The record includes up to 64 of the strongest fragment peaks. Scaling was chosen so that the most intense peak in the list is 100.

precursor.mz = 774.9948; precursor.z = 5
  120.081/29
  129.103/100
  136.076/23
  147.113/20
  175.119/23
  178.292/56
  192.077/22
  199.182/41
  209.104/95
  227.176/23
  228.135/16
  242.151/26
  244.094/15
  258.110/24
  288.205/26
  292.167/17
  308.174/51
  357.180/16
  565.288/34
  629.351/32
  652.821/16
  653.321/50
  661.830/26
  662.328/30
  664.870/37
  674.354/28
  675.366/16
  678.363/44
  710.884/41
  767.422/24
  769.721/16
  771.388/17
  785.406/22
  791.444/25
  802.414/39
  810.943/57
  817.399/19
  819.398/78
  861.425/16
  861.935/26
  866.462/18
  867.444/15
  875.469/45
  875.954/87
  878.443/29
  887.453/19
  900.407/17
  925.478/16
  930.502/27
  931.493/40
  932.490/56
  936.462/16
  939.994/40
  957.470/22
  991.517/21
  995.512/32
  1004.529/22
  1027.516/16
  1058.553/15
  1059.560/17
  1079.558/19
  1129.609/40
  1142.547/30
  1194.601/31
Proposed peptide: ESKIANLM(ox)HVPPSLFTEPNEISQYLPIKEAVCEK
How sure: 0.35
Neutral mass: 3869.938 Da
Ion assignments: y1+ (147.113); y12++ (710.884); y14++ (810.943); y15++ (875.469); y16++ (932.490); b14++ (767.422); b18++ (1004.529); y1-H2O+ (129.103); y14-NH3++ (802.414); y15-H2O++ (866.462); b18-H2O++ (995.512); parent-H2O^5 (771.388); internal NEI (357.180); imm. F (120.081); imm. Y (136.076)

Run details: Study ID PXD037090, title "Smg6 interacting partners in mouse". The sample under study is from Mus musculus. Conditions of this sample: material: chromatoid body from testis; genotype: control (Smg6 floxed, Ngn3-Cre negative); extract: DDX4 immunoprecipitation (chromatoid body isolation). The peptides result from digestion with trypsin. Data were collected with HCD fragmentation on LTQ Orbitrap Elite.